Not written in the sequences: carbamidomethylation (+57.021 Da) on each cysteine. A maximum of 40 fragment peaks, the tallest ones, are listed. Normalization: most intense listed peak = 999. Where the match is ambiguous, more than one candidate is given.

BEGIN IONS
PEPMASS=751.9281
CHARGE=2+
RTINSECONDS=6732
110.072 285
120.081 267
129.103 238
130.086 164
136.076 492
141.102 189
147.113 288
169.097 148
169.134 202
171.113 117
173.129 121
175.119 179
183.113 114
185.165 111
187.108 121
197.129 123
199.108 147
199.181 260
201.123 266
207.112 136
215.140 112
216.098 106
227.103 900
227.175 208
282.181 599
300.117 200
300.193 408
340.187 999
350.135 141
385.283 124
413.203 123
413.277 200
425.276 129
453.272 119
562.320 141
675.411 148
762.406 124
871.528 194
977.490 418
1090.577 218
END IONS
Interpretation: LSVLISQAESLQSK (99%)
Formula: C65H115N17O23
Calculated mass: 1501.8352 Da
Error: +4.3 ppm
Bonds covered: 7 of 13
From protein: Protein lin-41 (lin-41, Q9U489)
Neutral mass: 1501.842 Da
Fragment annotation: 129.103 -> y1-H2O, 130.086 -> y1-NH3, 147.113 -> y1, 173.129 -> a2, 183.113 -> b2-H2O, 201.123 -> b2, 282.181 -> b3-H2O, 300.193 -> b3, 385.283 -> a4, 413.277 -> b4, 562.320 -> y5, 762.406 -> y7, 977.490 -> y9, 1090.577 -> y10

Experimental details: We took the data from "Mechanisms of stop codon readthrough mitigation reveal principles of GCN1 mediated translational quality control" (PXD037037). Species listed for the study: Caenorhabditis elegans and Homo sapiens. Protease used: trypsin. Mass spectrometer Q Exactive HF, fragmentation HCD.